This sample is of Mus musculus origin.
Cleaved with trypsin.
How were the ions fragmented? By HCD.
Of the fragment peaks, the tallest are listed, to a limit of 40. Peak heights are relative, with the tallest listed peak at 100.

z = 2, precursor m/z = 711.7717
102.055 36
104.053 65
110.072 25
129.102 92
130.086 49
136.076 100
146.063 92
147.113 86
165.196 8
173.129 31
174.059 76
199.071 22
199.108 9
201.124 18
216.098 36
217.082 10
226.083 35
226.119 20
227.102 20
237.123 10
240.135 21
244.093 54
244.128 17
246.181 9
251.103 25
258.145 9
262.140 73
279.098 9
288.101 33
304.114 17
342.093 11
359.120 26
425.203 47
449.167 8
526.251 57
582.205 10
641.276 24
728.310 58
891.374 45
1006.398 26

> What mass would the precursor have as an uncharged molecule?
From (m/z − 1.00728) × 2 we get 1421.529 Da.

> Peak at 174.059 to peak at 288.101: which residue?
The step is 114.042; asparagine (N) has residue mass 114.043 and matches it.

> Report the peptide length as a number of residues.
Residues: 11.

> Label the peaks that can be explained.
147.113 [y1], 262.140 [y2], 425.203 [y3], 526.251 [y4], 641.276 [y5], 728.310 [y6], 891.374 [y7], 1006.398 [y8], 174.059 [b1], 288.101 [b2], 129.102 [y1-H2O], 130.086 [y1-NH3], 244.128 [y2-H2O], 146.063 [a1], 199.071 [int(DT-H2O)], 216.098 [int(NE-CO)], 217.082 [int(DT)], 226.083 [int(NE-H2O)], 244.093 [int(NE)], 251.103 [int(YS)], 279.098 [int(DY)], 304.114 [int(SDT)], 359.120 [int(NED)], 102.055 [immonium E], 104.053 [immonium M], 136.076 [immonium Y]

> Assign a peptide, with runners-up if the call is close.
1) (ac)-MNEDYSDTYDK	high, 99%

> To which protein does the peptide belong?
Chloride intracellular channel protein (Clic5, A0A668KLB7), residues 1 to 11.

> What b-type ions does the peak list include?
b1 and b2.

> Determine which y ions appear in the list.
y1, y2, y3, y4, y5, y6, y7 and y8.

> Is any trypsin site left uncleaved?
None.